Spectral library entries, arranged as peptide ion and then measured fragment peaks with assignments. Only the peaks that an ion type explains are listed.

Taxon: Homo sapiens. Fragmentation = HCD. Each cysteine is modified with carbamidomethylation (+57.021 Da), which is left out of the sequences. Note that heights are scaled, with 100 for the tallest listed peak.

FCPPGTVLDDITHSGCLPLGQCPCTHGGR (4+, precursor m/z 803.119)
101.07=9 "imm(Q)"
110.07=21 "imm(H)"
120.08=77 "imm(F)"
133.04=16 "imm(C(cam))"
175.12=7 "y1"
183.15=6 "LP-CO internal"
185.16=5 "VL-CO internal"
186.09=5 "GQ internal"
201.12=8 "TV internal"
211.14=8 "LP internal"
213.16=6 "VL internal"
232.14=4 "y2"
256.13=5 "PGT internal"
268.17=5 "PLG internal"
280.11=14 "a2"
289.16=20 "y3"
308.11=45 "b2"
392.68=24 "y7^2+"
396.22=7 "PLGQ internal"
426.22=14 "y4"
452.25=4 "PPGTV internal"
472.70=14 "y8^2+"
527.27=8 "y5"
528.21=5 "y9-NH3^2+"
565.24=11 "y10^2+"
670.30=37 "y12^2+"
687.30=7 "y6"
702.08=5 "y26^4+"
702.33=9 "y26^4+ M+1"
702.58=6 "y26^4+ M+2"
726.34=74 "y27^4+"
726.59=65 "y27^4+ M+1"
784.35=100 "y7"
835.37=8 "y15^2+"
878.89=11 "y16^2+"
935.77=15 "y26^3+"
944.38=33 "y8"
947.41=9 "y17^2+"
968.12=48 "y27^3+"
1072.44=10 "y9"
1129.46=33 "y10"
1169.50=5 "y21^2+"
1226.05=6 "y22^2+"
1242.55=11 "y11"
1339.60=56 "y12"
1354.62=6 "y25^2+"
1452.69=5 "y13"
Probability correct: 99%

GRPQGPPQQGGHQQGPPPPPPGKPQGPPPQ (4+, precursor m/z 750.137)
155.08=1 "GP internal"
214.13=2 "b2"
226.12=1 "y2-H2O"
244.13=4 "y2"
288.65=2 "b6-NH3^2+"
297.16=2 "b6^2+"
341.18=6 "y3"
345.69=2 "b7^2+"
380.23=1 "PPGK internal"
409.72=4 "b8^2+"
438.23=3 "y4"
473.75=4 "b9^2+"
485.24=3 "b14^3+"
495.26=3 "y5"
496.26=3 "b5"
501.77=2 "y10^2+"
504.25=41 "b15^3+"
536.60=25 "b16^3+"
550.30=6 "y11^2+"
568.95=11 "b17^3+"
598.83=6 "y12^2+"
601.30=3 "b18^3+"
647.35=3 "y13^2+"
647.85=3 "y13^2+ M+1"
663.32=2 "b13^2+"
695.88=3 "y14^2+"
718.35=2 "b14-H2O^2+"
720.37=10 "y7"
727.35=3 "b14^2+"
746.86=3 "b15-H2O^2+"
747.36=5 "b15-NH3^2+"
755.87=100 "b15^2+"
795.88=2 "b16-NH3^2+"
804.39=10 "b16^2+"
818.43=1 "b8"
844.41=1 "b17-NH3^2+"
852.92=6 "b17^2+"
901.45=4 "b18^2+"
905.48=4 "y9"
949.97=3 "b19^2+"
1002.54=33 "y10"
1082.57=2 "y11-NH3"
1099.59=36 "y11"
1196.64=18 "y12"
1293.70=4 "y13"
Probability correct: 99%

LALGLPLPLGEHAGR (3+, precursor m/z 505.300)
110.07=2 "imm(H)"
143.12=4 "LG-CO internal"
157.13=33 "a2"
171.11=7 "LG internal"
175.12=5 "y1"
183.15=64 "LP-CO internal"
185.13=28 "b2"
211.15=30 "LP internal"
232.14=2 "y2"
242.15=17 "ALG internal"
268.17=10 "GLP internal"
284.20=12 "LGL internal"
303.18=6 "y3"
308.20=2 "PLP internal"
313.66=6 "y6^2+"
327.24=12 "a4"
355.24=16 "b4"
370.20=13 "y7^2+"
381.25=3 "LGLP internal"
397.21=2 "PLGE internal"
409.72=4 "y8-H2O^2+"
418.72=100 "y8^2+"
440.24=22 "y4"
475.27=6 "y9^2+"
523.79=12 "y10^2+"
569.28=2 "y5"
580.33=1 "y11^2+"
626.30=50 "y6"
739.39=18 "y7"
818.43=2 "y8-H2O"
836.44=100 "y8"
949.53=6 "y9"
1046.58=14 "y10"
Probability correct: 90%

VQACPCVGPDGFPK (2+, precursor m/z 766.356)
101.07=5 "imm(Q)"
120.08=12 "imm(F)"
129.10=11 "y1-H2O"
130.09=4 "y1-NH3"
133.04=8 "imm(C(cam))"
147.11=11 "y1"
200.10=5 "QA internal"
200.14=6 "a2"
204.08=2 "AC-CO internal"
211.11=18 "b2-NH3"
226.16=6 "y2-H2O"
228.13=59 "b2"
230.10=2 "CP-CO internal"
232.08=4 "AC internal"
244.17=25 "y2"
258.09=7 "CP internal"
270.11=3 "GPD internal"
281.16=2 "b3-H2O"
282.15=2 "b3-NH3"
299.17=34 "b3"
357.16=5 "PCV internal"
360.13=7 "QAC internal"
431.21=2 "a4"
448.26=13 "y4"
459.20=7 "b4"
537.26=17 "y10^2+"
617.27=2 "y11^2+"
626.26=8 "PCVGPD internal"
660.34=12 "y6"
707.82=7 "y13-H2O^2+"
717.36=31 "y7"
816.43=9 "y8"
976.46=11 "y9"
1073.51=100 "y10"
1233.54=15 "y11"
1304.58=36 "y12"
Probability correct: 99%